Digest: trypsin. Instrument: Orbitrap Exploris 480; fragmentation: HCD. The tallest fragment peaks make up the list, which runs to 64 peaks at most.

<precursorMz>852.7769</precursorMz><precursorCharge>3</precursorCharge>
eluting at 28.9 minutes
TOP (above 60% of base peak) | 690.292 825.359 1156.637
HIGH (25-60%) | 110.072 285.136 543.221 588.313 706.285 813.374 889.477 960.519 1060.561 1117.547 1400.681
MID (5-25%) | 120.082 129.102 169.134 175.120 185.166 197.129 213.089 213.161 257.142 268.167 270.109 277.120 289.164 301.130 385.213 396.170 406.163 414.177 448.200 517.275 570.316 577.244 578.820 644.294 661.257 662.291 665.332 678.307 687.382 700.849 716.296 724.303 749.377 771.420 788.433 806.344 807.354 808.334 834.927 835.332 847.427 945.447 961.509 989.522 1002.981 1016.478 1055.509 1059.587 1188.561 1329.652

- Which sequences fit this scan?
  LVGDPIHAADAGPDAPVATTVALDGGR
Estimated confidence: near certain

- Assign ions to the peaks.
  imm(H): 110.072
internal PV-CO: 169.134
y_1: 175.120
a_2: 185.166
internal PV: 197.129
internal DP: 213.089
b_2: 213.161
internal APV: 268.167
internal GDP: 270.109
y_3: 289.164
b_4: 385.213
y_5: 517.275
y_12-NH3^2: 570.316
y_12^2: 578.820
y_6: 588.313
b_14^2: 665.332
y_7: 687.382
b_15^2: 700.849
b_16^2: 749.377
y_8: 788.433
y_9: 889.477
y_10: 960.519
b_10: 989.522
y_11: 1059.587
b_11: 1060.561
y_12: 1156.637
b_14: 1329.652
b_15: 1400.681

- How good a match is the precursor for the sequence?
  The mass error is +4.3 ppm, as the calculated m/z is 852.7733.

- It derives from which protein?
  histidine kinase (C3Y92_05330, A0A4P6HJP8, Solidesulfovibrio carbinolicus), residues 512 to 538.